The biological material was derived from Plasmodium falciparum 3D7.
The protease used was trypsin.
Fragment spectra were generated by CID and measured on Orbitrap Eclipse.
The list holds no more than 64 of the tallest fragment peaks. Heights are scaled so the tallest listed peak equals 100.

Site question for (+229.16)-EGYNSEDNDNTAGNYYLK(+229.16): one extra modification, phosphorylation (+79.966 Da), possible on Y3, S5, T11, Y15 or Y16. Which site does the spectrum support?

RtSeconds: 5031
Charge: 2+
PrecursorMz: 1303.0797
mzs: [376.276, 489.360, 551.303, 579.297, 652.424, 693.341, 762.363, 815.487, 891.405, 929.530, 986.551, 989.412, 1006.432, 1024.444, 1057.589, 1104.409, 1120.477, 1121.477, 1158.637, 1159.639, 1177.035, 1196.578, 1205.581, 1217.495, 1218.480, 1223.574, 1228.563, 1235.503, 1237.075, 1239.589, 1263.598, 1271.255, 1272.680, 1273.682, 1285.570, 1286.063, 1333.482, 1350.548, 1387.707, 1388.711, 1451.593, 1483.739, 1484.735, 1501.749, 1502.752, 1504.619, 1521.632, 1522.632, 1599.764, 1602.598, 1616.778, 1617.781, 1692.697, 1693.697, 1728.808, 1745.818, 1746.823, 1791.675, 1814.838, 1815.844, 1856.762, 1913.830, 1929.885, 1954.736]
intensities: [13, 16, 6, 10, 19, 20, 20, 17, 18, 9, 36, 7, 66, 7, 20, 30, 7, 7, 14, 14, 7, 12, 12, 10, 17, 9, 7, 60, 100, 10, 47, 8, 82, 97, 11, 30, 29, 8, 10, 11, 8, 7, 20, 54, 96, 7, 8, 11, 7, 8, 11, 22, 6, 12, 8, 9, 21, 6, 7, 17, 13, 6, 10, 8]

The assignment to S5 agrees with b3 at 579.297 and b4 at 693.341, while the assignment to Y3 does not. The ions b7 at 1104.409, y9 at 1272.680 and y11 at 1501.749 fit S5 and not T11. The observation of y6 at 986.551, y9 at 1272.680 and y11 at 1501.749 is consistent with S5 and inconsistent with Y15. It sits on S5: (+229.16)-EGYNS(+79.97)EDNDNTAGNYYLK(+229.16).

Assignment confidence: 99%
Ion assignments:
1273.682 → y9 13C
1502.752 → y11 13C
1272.680 → y9
1006.432 → b7-H3PO4
1235.503 → b9-H3PO4
1501.749 → y11
986.551 → y6
1104.409 → b7
1333.482 → b9
1617.781 → y12 13C
762.363 → b5-H3PO4
1057.589 → y7
1484.735 → y11-NH3
693.341 → b4
652.424 → y3
891.405 → b6-H3PO4
815.487 → y4
489.360 → y2
1159.639 → y8 13C
1158.637 → y8
376.276 → y1
1693.697 → b14-H3PO4 13C
1522.632 → b12-H3PO4 13C
1616.778 → y12
1388.711 → y10 13C
579.297 → b3
1387.707 → y10
929.530 → y5
1745.818 → y13
1521.632 → b12-H3PO4
1814.838 → y14-H3PO4
1483.739 → y11-H2O
1121.477 → b8-H3PO4 13C
1599.764 → y12-NH3
1120.477 → b8-H3PO4
551.303 → a3
1692.697 → b14-H3PO4